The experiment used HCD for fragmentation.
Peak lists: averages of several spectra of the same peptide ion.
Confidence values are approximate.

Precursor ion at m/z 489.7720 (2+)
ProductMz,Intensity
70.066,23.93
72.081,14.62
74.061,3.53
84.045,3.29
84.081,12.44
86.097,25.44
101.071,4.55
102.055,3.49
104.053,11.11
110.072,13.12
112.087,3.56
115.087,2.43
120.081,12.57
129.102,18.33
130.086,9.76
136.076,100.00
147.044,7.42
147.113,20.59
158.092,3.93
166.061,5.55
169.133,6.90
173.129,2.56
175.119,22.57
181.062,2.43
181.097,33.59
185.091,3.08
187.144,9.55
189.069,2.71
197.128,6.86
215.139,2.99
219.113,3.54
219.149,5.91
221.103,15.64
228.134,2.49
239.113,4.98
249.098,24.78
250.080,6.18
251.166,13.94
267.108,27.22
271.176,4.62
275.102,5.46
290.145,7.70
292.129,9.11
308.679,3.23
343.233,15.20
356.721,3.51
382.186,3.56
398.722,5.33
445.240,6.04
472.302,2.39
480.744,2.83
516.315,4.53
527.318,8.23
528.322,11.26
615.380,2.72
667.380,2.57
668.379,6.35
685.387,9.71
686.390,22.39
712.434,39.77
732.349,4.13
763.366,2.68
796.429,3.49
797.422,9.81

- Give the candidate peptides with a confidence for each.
  EHPVLLN[Deamidated]R - confident, 99%

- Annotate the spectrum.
  175.119: y1
290.145: y2
516.315: y4
615.380: y5
712.434: y6
356.721: y6 2+
267.108: b2
158.092: y1-NH3
249.098: b2-H2O
102.055: a1
239.113: a2
70.066: P immonium
72.081: V immonium
84.045: E-H2O immonium
86.097: L/I immonium
110.072: H immonium
112.087: R-NH3 immonium

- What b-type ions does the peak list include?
  b2.

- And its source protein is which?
  DNA-directed RNA polymerase subunit beta' (rpoC, P0A8T7), residues 418 to 425.